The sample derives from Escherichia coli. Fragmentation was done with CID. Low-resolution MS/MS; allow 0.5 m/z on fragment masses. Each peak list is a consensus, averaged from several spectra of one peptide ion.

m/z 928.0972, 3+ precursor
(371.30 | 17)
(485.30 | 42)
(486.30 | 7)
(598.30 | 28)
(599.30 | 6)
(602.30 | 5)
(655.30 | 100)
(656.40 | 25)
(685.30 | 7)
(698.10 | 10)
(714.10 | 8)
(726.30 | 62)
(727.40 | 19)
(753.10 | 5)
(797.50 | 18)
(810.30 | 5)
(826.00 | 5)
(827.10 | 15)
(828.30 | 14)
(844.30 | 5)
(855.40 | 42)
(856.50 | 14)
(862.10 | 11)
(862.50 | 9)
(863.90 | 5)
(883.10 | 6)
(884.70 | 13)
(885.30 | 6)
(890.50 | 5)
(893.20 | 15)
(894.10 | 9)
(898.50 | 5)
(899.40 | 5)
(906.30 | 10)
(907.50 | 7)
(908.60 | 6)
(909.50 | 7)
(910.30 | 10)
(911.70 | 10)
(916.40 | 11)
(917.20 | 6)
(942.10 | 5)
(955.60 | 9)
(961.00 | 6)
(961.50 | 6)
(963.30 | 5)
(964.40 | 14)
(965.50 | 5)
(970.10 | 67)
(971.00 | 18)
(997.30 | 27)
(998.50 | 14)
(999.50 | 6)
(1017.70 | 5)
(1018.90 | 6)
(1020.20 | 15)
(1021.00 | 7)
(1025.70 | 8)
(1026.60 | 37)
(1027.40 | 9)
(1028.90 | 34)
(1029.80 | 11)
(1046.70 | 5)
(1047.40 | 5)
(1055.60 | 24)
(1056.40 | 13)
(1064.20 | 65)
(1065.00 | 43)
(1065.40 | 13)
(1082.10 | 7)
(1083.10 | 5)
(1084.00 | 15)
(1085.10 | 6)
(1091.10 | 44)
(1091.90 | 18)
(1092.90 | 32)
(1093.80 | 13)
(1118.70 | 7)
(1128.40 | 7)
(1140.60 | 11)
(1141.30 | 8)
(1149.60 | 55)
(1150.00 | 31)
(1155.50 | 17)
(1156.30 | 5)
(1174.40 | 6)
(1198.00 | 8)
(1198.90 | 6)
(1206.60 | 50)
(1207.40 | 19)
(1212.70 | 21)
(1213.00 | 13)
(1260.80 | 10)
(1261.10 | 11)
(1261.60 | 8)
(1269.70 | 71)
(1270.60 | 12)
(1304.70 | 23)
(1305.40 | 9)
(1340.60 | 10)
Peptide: LMNNEEISEEAQHEMAAEAGINPVR (very high)
Formula: C114H184N34O43S2
Monoisotopic mass: 2781.2698 Da
Protein's organism: Escherichia coli
Matched peaks: y3 at 371.30 | y4 at 485.30 | y4 isotope at 486.30 | y5 at 598.30 | y5 isotope at 599.30 | b5 at 602.30 | y6 at 655.30 | y6 isotope at 656.40 | y13 2+ at 698.10 | y7 at 726.30 | y7 isotope at 727.40 | y15 2+ at 797.50 | b7 at 844.30 | y8 at 855.40 | y8 isotope at 856.50 | y16 2+ at 862.10 | b15 2+ at 893.20 | y9-NH3 at 909.50 | b17 2+ at 964.40 | y18 2+ at 970.10 | y19 2+ at 1026.60 | b18 2+ at 1028.90 | b19-H2O 2+ at 1055.60 | b19 2+ at 1064.20 | b20-H2O 2+ at 1084.00 | y20 2+ at 1091.10 | b20 2+ at 1092.90 | b21-H2O 2+ at 1140.60 | b21 2+ at 1149.60 | y21 2+ at 1155.50 | b22 2+ at 1206.60 | y22 2+ at 1212.70 | y23 2+ at 1269.70 | b24 2+ at 1304.70